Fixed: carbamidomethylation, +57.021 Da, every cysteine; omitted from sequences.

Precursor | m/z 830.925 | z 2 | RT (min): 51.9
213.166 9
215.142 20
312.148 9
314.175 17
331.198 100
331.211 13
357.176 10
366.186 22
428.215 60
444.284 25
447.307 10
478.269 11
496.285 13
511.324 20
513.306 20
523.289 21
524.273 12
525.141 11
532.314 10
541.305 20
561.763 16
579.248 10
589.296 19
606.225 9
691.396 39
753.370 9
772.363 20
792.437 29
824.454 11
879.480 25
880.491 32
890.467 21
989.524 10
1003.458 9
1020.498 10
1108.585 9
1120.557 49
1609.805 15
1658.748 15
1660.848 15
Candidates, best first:
1) ELANITEMEVSIPSK: 90%
Elemental formula: C71H121N17O26S | Calculated mass: 1659.8389 Da | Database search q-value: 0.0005 | Order not fixed by the main ion series: E1-A3, T6-E7, M8-S11, P13-K15
What each peak is:
331.198: y3+
428.215: b4+
1120.557: y10+
444.284: y4+
523.289: b5-H2O+
890.467: y8+
215.142: a2+
513.306: y5-H2O+
541.305: b5+
314.175: b3+
1660.848: precursor+
524.273: b5-NH3+

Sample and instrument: The protein sample was treated with trypsin for digestion. Data were collected on timsTOF Pro.